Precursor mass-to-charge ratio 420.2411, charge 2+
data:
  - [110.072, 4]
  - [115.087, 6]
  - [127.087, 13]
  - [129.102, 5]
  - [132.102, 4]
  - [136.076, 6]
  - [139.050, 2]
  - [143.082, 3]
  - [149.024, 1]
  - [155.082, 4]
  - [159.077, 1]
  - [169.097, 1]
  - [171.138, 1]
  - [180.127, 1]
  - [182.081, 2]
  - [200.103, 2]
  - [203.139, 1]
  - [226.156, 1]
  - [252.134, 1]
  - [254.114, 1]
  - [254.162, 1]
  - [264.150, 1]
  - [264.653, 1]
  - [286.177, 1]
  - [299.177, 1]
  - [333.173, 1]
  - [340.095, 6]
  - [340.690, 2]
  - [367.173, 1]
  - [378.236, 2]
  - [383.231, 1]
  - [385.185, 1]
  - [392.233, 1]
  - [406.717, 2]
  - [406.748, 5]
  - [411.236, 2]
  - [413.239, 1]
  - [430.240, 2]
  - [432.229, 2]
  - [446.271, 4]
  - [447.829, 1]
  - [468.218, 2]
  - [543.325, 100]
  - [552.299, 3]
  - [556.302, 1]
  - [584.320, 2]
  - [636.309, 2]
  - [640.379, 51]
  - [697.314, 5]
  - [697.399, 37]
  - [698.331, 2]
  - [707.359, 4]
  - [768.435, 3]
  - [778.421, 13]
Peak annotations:
| m/z | ion |
|---|---|
| 132.102 | y1 +L |
| 446.271 | y4 +ARS |
| 543.325 | y5 +P |
| 640.379 | y6 +P |
| 697.399 | y7 +G |
| 768.435 | y8 +A |
| 143.082 | b2 +AA |
| 200.103 | b3 +G |
| 340.690 | y7-NH3^2 |
| 115.087 | a2 |
| 411.236 | precursor-H2O^2 |
| 127.087 | int(GP-CO) |
| 155.082 | int(GP) |
| 169.097 | int(PA) |
| 252.134 | int(GPP) |
Top candidate: AAGPPARSL (confidence 99%)
PTMs: none
Formula: C36H62N12O11
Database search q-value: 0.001
Taxon: Homo sapiens
Observed mass: 838.468 Da

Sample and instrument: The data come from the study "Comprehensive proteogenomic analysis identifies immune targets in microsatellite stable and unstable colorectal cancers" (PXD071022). The sample under study is from Homo sapiens. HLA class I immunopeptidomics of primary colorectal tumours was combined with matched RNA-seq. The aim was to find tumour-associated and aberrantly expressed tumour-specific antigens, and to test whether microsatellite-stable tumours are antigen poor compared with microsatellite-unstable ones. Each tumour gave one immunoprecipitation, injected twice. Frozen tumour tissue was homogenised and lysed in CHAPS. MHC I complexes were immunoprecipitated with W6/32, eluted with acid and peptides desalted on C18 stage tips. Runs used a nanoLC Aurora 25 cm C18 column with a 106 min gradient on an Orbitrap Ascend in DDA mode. Sample details: material: primary tumor tissue (colon); clinical group: colorectal adenocarcinoma; extract: HLA class I peptides (W6/32 immunoprecipitation). The analysis was done without digesting the sample with a protease. Which instrument? Orbitrap Ascend.